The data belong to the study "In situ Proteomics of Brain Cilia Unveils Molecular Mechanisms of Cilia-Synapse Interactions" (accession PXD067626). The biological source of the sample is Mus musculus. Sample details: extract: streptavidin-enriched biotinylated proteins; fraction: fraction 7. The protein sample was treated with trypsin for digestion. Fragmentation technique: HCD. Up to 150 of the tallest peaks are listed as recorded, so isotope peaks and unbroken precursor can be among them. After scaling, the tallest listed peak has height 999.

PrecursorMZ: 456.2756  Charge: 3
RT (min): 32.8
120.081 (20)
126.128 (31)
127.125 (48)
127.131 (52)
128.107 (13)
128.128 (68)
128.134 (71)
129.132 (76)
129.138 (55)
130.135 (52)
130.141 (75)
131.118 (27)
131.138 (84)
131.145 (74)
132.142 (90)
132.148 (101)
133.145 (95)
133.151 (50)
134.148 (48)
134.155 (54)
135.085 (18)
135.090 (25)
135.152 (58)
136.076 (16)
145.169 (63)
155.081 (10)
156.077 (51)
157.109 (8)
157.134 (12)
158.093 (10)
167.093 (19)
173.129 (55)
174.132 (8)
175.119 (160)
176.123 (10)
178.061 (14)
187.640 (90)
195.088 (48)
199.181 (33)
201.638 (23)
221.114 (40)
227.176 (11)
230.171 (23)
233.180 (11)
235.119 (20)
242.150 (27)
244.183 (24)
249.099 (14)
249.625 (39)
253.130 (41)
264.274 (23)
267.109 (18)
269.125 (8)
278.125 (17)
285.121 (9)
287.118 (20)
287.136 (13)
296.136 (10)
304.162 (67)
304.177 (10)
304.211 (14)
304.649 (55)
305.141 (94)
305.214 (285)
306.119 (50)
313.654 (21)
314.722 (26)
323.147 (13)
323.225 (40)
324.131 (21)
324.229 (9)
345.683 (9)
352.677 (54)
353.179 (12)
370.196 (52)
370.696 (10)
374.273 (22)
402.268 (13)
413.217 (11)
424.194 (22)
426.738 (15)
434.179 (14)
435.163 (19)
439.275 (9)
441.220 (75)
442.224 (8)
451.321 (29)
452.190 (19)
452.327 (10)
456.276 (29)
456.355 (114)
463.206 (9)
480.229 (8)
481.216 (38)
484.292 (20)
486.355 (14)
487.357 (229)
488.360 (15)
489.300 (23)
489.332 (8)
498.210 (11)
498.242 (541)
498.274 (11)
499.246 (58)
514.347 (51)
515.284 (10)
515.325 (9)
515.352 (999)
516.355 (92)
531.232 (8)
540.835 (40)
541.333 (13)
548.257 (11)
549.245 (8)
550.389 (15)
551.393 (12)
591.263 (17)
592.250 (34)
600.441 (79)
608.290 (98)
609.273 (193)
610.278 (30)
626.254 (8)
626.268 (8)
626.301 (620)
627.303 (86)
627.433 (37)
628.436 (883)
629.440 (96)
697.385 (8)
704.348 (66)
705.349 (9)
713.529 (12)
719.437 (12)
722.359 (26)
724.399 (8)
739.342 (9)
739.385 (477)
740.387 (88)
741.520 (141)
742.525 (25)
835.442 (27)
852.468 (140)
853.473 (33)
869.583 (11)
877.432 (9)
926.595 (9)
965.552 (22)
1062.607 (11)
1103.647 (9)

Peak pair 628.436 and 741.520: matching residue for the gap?
With a residue mass of 113.084, leucine or isoleucine (L/I) matches the gap of 113.084.

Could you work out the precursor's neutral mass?
Take the m/z, subtract 1.00728, multiply what remains by 3, and you get 1365.805 Da.

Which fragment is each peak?
y1 +R = 175.119, y2 +E = 304.162, y3 +H = 441.220, y3 2+ = 221.114, y4 +G = 498.242, y4 2+ = 249.625, y5 +Q = 626.301, y5 2+ = 313.654, y6 +L = 739.385, y6 2+ = 370.196, y7 +L = 852.468, y7 2+ = 426.738, y8 +I = 965.552, b1 +(tmtpro)-P = 402.268, b2 +I = 515.352, b3 +L = 628.436, b4 +L = 741.520, b5 +Q = 869.583, b6 +G = 926.595, y1-H2O = 157.109, y1-NH3 = 158.093, y2-NH3 = 287.136, y3-NH3 = 424.194, y4-H2O = 480.229, y4-NH3 = 481.216, y5-H2O = 608.290, y5-NH3 = 609.273, y5-H2O 2+ = 304.649, y5-NH3 2+ = 305.141, y6-NH3 = 722.359, y7-NH3 = 835.442, a1 = 374.273, a2 = 487.357, a3 = 600.441, a4 = 713.529, prec 3+ = 456.276, GH-CO internal = 167.093, GH internal = 195.088, IL-CO internal = 199.181, IL internal = 227.176, LQ internal = 242.150, HE-H2O internal = 249.099, HE internal = 267.109, GHE-H2O internal = 306.119, QGH internal = 323.147, GHE internal = 324.131, QGHE internal = 452.190, whole tag = 305.214, reporter ion = 126.128, reporter ion = 127.125, reporter ion = 127.131, reporter ion = 128.128, reporter ion = 128.134, reporter ion = 129.132, reporter ion = 129.138, reporter ion = 130.135, reporter ion = 130.141, reporter ion = 131.138, reporter ion = 131.145, reporter ion = 132.142, reporter ion = 132.148, reporter ion = 133.145, reporter ion = 133.151, reporter ion = 134.148, reporter ion = 134.155, reporter ion = 135.152, y1 M+1 = 176.123, y6 2+ M+1 = 370.696, y3 M+1 = 442.224, a2 M+1 = 488.360, y4 M+1 = 499.246, b2 M+1 = 516.355, y5-NH3 M+1 = 610.278, y5 M+1 = 627.303, b3 M+1 = 629.440, y6 M+1 = 740.387, b4 M+1 = 742.525, y7 M+1 = 853.473

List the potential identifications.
{"(tmtpro)-PILLQGHER": "firm, 99%"}

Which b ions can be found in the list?
b1, b2, b3, b4, b5 and b6.

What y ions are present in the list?
y1, y2, y3, y4, y5, y6, y7 and y8.

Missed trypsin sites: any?
No site was missed.

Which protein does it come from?
Eukaryotic translation initiation factor 3 subunit I (Eif3i, Q9QZD9), residues 3 to 11.